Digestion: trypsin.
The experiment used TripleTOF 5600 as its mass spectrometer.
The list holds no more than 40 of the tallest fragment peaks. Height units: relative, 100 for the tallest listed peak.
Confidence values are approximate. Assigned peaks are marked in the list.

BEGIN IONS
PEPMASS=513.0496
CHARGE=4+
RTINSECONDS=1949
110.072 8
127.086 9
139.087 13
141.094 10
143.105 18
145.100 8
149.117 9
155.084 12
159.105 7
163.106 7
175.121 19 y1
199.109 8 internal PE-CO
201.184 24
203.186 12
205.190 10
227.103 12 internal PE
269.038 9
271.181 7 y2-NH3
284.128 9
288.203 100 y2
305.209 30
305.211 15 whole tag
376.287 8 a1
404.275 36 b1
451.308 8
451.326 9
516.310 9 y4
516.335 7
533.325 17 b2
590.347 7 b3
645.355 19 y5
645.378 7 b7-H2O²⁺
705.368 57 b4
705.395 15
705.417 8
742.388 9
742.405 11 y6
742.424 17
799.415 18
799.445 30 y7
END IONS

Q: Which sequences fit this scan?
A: [+304.2054]-VEGDLK[+304.2054]GPEIDLR (0.99)

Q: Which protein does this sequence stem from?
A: AHNAK nucleoprotein (AHNAK, A0ABI8ARF9), residues 3478 to 3490.